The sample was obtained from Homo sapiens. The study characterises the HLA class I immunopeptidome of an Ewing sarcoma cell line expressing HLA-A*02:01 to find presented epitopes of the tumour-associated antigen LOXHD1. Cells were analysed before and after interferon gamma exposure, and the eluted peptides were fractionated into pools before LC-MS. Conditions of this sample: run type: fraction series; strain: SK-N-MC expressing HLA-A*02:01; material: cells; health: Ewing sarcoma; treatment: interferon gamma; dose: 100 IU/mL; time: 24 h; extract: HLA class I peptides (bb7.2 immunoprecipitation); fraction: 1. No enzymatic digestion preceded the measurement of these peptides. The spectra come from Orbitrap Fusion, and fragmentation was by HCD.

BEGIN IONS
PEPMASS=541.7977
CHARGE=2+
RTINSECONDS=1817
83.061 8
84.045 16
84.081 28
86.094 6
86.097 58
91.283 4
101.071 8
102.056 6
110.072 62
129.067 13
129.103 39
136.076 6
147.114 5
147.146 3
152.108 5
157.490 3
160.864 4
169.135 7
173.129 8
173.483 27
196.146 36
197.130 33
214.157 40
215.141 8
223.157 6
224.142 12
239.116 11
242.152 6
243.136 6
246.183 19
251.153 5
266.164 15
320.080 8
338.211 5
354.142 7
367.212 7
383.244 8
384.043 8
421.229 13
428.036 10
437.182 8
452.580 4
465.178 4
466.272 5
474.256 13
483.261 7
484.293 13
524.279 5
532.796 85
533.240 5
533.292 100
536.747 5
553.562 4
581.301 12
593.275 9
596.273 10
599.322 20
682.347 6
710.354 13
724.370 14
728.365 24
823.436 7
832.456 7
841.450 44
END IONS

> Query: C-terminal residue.
Valine, i.e. V.

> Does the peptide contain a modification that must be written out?
No, there is none to report.

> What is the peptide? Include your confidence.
{"QILEDTHKV": 0.99}

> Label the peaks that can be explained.
m/z 533.292: prec-NH3++
m/z 532.796: prec-H2O++
m/z 110.072: immonium H
m/z 86.097: immonium L/I
m/z 841.450: y7
m/z 214.157: a2
m/z 84.081: immonium K-NH3
m/z 728.365: y6
m/z 599.322: y5
m/z 246.183: y2
m/z 84.045: immonium E-H2O
m/z 266.164: int. HK
m/z 484.293: y4
m/z 474.256: b8-H2O++
m/z 710.354: y6-H2O
m/z 421.229: y7++
m/z 581.301: b5-H2O
m/z 224.142: b2-H2O
m/z 239.116: int. TH
m/z 383.244: y3
m/z 101.071: a1
m/z 215.141: int. LE-CO
m/z 483.261: b8++
m/z 367.212: int. THK
m/z 823.436: y7-H2O
m/z 354.142: int. DTH
m/z 242.152: b2
m/z 243.136: int. LE
m/z 102.056: immonium E
m/z 682.347: b6-H2O
m/z 466.272: b4-H2O
m/z 338.211: b3-NH3